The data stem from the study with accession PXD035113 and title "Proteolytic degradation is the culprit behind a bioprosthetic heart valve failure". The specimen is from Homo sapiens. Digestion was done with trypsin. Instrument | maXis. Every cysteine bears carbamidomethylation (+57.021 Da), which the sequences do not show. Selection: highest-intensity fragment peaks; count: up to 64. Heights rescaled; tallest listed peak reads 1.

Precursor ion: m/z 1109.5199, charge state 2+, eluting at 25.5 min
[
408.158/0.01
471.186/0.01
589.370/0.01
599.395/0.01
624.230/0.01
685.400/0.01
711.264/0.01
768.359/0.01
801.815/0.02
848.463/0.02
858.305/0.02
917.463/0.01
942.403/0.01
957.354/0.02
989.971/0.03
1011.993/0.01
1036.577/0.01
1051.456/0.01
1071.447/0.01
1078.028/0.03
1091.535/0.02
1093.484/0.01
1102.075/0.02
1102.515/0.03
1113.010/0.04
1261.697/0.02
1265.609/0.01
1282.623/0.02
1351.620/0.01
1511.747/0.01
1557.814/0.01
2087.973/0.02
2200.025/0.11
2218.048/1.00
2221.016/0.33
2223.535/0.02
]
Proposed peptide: STGKPTLYNVSLVM[Oxidation]SDTAGTC (prob. 90%)
Modifications: oxidation on M14 | Calculated mass: 2217.0293 Da | Precursor mass error: -1.8 ppm | Intensity explained: 57% | Cleavages seen: 7 of 20 | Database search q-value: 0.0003 | From protein: Immunoglobulin mu heavy chain (P0DOX6) | Residues: 555-575 | Organism: Homo sapiens | Measured neutral mass: 2217.025 Da | Termini: one end was not made by the enzyme
Fragment matches: y4 at 408.16, y6 at 624.23, b7 at 685.40, y7 at 711.26, b8 at 848.46, y8 at 858.31, y9 at 957.35, b20-NH3^2 at 1011.99, b12 at 1261.70, precursor at 2218.05